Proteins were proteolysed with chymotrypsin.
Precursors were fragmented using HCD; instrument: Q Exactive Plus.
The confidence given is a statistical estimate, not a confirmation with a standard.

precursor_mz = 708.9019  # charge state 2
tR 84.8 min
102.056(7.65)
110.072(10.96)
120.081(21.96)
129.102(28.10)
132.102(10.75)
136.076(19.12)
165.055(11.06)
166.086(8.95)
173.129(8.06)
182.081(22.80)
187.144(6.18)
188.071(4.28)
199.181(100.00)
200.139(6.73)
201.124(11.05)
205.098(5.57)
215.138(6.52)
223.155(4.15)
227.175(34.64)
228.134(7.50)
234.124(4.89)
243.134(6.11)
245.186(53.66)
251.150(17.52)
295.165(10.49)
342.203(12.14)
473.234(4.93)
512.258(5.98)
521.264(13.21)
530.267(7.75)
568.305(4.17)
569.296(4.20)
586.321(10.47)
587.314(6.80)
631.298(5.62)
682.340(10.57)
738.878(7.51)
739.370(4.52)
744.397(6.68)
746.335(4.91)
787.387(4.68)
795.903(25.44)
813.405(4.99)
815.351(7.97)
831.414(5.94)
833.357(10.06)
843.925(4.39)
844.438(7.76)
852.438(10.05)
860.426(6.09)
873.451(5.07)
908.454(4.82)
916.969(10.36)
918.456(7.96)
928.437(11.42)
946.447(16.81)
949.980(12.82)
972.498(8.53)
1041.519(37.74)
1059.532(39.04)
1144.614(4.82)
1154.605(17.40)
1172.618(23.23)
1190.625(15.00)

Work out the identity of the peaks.
102.056 -> imm(E), 132.102 -> y1, 173.129 -> int(SI-CO), 199.181 -> a2, 201.124 -> int(SI), 227.175 -> b2, 245.186 -> y2, 342.203 -> b3, 521.264 -> b11-H2O^2, 530.267 -> b11^2, 569.296 -> b6-H2O, 844.438 -> b8, 972.498 -> b10, 1041.519 -> b11-H2O, 1059.532 -> b11, 1144.614 -> a12, 1154.605 -> b12-H2O, 1172.618 -> b12, 1190.625 -> y12

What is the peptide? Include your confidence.
LIDSGTKEGASILL 0.99

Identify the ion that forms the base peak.
It is a2 at m/z 199.181: the first 2 residues (LI), charge 1+, minus CO.

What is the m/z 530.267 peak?
m/z: 530.267 | Ion: b11^2 | Description: the first 11 residues (LIDSGTKEGAS), charge 2+

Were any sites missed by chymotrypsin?
2, on the C-terminal side of L1 and L13.